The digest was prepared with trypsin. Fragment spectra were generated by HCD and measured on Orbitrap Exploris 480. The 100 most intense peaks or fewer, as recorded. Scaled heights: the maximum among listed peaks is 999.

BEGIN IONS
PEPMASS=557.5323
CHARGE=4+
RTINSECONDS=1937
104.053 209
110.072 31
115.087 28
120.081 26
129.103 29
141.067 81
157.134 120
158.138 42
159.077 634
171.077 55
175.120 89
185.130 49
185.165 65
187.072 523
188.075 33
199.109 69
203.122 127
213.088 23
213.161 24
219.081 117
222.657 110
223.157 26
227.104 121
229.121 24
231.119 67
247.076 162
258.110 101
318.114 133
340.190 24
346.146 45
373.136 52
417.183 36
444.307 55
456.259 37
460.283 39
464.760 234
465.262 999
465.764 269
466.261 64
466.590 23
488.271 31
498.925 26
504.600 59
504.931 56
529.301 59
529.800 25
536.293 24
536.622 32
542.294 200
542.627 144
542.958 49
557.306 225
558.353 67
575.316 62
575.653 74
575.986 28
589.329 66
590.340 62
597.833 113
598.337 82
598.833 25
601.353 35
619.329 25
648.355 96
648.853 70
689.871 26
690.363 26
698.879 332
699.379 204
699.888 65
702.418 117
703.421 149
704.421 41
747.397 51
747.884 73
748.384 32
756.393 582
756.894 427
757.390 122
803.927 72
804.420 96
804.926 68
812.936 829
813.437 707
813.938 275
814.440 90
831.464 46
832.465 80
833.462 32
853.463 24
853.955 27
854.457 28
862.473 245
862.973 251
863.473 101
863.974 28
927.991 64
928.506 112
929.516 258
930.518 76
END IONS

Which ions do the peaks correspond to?
104.053: imm. M
110.072: imm. H
120.081: imm. F
159.077: a2
175.120: y1
185.165: internal VL-CO
187.072: b2
188.075: b2 isotope
203.122: internal MV-CO
213.161: internal VL
219.081: internal DM-CO
222.657: y3++
223.157: y3++ isotope
229.121: internal LD
231.119: internal MV
247.076: internal DM
258.110: b3
318.114: internal ADM
340.190: y5-NH3++
346.146: internal DMV
373.136: b4
417.183: internal ADMV
444.307: y3
504.600: y12+++
504.931: y12+++ isotope
529.301: y8++
529.800: y8++ isotope
542.294: y13+++
542.627: y13+++ isotope
542.958: y13+++ 2nd isotope
575.316: y14+++
575.653: y14+++ isotope
575.986: y14+++ 2nd isotope
597.833: y9++
598.337: y9++ isotope
598.833: y9++ 2nd isotope
648.355: y10++
648.853: y10++ isotope
689.871: y11-H2O++
690.363: y11-NH3++
698.879: y11++
699.379: y11++ isotope
747.884: y12-NH3++
748.384: y12-NH3++ isotope
756.393: y12++
756.894: y12++ isotope
757.390: y12++ 2nd isotope
803.927: y13-H2O++
804.420: y13-NH3++
804.926: y13-NH3++ isotope
812.936: y13++
813.437: y13++ isotope
813.938: y13++ 2nd isotope
814.440: y13++ 3rd isotope
853.463: y14-H2O++
862.473: y14++
862.973: y14++ isotope
863.473: y14++ 2nd isotope
863.974: y14++ 3rd isotope
927.991: y15++

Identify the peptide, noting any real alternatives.
DAADMVLDTTHFTIHDLRR [confident]

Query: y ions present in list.
y1, y3, y8, y9, y10, y11, y12, y13, y14 and y15.